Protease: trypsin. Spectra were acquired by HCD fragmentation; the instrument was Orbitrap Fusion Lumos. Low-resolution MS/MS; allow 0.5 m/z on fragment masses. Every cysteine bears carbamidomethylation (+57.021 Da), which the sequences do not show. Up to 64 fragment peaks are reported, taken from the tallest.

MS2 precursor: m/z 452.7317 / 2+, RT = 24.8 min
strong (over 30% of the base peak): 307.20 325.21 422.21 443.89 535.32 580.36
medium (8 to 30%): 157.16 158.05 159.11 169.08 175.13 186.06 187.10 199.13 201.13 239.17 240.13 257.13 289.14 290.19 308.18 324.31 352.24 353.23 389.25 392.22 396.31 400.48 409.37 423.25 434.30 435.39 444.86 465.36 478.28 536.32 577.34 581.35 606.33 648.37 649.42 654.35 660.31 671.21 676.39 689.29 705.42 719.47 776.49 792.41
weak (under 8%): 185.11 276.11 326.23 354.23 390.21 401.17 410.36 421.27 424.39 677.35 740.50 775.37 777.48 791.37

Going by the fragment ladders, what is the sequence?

The precursor is at m/z 452.7317, its charge is 2+, and its neutral mass is 903.449 Da.

y ladder (C-terminus first), start = water + proton (19.018):
y2 307.20: +288.18 = possibly C(+57.02) + K/Q (order not shown)
y3 422.21: +115.01 = D
y4 535.32: +113.11 = L/I
y5 648.37: +113.05 = L/I
y6 719.47: +71.10 = A
y7 776.49: +57.02 = G
Remainder from the last y ion to MH+: 127.97 = K/Q

b series from the N-terminal end, starting value H+ (1.007):
b2 186.06: +185.05 = possibly A + N, or G + K/Q (order not shown)
b3 257.13: +71.07 = A

Partial sequence: (K/Q)GALLD{288.18}. Each L may be isoleucine.

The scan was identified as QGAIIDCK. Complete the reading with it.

288.18 Da is C(+57.02)K, whose residues add up to 288.126.
Total: 903.448 Da calculated, 903.449 Da from the precursor.

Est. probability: 99%
Fragment matches: {"a2": 158.05, "b2-NH3": 169.08, "b2": 186.06, "b3-H2O": 239.17, "b3-NH3": 240.13, "b3": 257.13, "y2-H2O": 289.14, "y2-NH3": 290.19, "y2": 307.20, "b4-H2O": 352.24, "b4-NH3": 353.23, "b4-NH3 iso1": 354.23, "y3": 422.21, "y3 iso1": 423.25, "precursor-H2O++": 443.89, "b5-H2O": 465.36, "y4": 535.32, "y4 iso1": 536.32, "b6-H2O": 580.36, "y5": 648.37, "y5 iso1": 649.42, "y6": 719.47, "b7-H2O": 740.50, "y7": 776.49, "y7 iso1": 777.48}